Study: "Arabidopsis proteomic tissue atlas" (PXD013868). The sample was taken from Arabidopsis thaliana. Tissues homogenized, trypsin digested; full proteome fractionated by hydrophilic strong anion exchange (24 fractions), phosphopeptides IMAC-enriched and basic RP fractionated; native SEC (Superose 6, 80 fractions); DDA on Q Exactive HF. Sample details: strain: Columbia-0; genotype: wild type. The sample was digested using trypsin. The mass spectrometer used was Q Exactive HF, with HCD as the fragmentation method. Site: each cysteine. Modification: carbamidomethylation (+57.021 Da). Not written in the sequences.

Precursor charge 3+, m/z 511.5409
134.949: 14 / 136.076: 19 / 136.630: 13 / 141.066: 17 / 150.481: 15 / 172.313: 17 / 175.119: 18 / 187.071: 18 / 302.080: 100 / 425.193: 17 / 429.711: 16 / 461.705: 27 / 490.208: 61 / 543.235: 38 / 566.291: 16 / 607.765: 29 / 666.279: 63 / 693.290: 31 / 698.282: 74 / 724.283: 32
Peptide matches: {"M(ox)GNEYDREEM(ox)AR": "90%"}
Mods: oxidation on M1 and oxidation on M10 | Chemical formula: C59H93N19O25S2 | Calculated mass: 1531.6031 Da | Precursor mass error: -1.5 ppm | Share of listed intensity explained: 49% | Observed mass: 1531.601 Da
Ion assignments:
175.119,y1
461.705,y7++
543.235,y8++
693.290,y11++
141.066,b2-CH4SO
302.080,b3-NH3
490.208,p-CH4SO+++
136.076,imm. Y